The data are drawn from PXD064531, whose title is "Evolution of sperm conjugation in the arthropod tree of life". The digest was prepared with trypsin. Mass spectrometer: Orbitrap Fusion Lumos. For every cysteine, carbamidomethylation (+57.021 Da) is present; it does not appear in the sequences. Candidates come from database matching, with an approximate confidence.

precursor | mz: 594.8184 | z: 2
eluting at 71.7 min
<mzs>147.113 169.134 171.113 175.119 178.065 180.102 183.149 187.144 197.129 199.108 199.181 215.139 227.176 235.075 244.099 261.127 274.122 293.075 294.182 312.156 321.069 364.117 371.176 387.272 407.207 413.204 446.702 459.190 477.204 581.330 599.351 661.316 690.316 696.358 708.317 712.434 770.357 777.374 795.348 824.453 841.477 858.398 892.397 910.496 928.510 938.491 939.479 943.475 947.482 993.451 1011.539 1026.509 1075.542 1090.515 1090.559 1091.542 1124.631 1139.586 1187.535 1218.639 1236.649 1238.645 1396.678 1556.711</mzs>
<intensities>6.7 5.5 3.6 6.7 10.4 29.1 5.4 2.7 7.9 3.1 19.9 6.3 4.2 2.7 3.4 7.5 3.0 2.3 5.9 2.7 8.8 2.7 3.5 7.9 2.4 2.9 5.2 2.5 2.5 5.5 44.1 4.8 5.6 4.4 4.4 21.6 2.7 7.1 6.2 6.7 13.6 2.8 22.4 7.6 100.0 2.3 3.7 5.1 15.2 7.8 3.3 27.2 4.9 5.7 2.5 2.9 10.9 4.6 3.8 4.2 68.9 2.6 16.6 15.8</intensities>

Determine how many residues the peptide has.
It has 10 residues.

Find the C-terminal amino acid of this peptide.
Arginine, i.e. R.

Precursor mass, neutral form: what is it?
M = (m/z − 1.00728) × 2 = 1187.622 Da.

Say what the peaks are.
y1 (175.119), b2-CH4SO (197.129), b2 (261.127), internal PDV (312.156), internal M[Oxidation]SE (364.117), y3 (387.272), b4-CH4SO (413.204), b4-H2O (459.190), b4 (477.204), y5 (599.351), y6 (712.434), y7-NH3 (824.453), y7 (841.477), y8-H2O (910.496), y8 (928.510), y9 (1075.542)

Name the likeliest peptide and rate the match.
IM[Oxidation]SELPDVIR
Assignment confidence: 99%